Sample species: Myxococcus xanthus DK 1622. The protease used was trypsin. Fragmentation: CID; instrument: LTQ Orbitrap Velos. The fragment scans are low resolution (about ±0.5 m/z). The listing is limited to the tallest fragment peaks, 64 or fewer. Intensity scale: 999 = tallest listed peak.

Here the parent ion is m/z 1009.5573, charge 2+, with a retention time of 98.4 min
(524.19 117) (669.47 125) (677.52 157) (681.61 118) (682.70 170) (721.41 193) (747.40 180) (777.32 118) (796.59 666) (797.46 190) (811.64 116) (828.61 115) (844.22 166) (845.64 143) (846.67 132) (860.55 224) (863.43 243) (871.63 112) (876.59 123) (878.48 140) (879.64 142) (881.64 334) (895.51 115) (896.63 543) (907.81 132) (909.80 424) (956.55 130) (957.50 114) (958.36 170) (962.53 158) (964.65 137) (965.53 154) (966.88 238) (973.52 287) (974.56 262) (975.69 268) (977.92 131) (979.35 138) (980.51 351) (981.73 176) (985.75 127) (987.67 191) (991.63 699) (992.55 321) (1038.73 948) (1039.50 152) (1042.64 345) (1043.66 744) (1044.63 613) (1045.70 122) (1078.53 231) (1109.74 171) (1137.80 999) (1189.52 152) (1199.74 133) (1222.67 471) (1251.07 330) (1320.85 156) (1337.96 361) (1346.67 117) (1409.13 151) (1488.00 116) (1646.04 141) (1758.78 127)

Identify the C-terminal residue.
K = lysine.

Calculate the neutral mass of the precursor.
In daltons, 2017.100, from (m/z − 1.00728) × 2.

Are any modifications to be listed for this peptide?
No, nothing to report.

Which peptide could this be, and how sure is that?
* FMDTDASLVEINPLVILK [almost certain, 99%]

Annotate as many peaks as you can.
y6 (682.70) | y7 +N (796.59) | y8 +I (909.80) | y9 +E (1038.73) | y10 +V (1137.80) | y11 +L (1251.07) | y12 +S (1337.96) | y12 2+ (669.47) | b8 (881.64) | b9 +V (980.51) | b11 +EI (1222.67) | b15 (1646.04) | b8-H2O (863.43) | b9-H2O (962.53) | y7 isotope (797.46)

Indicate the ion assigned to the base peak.
m/z 1137.80 is y10: the last 10 residues (VEINPLVILK), charge 1+.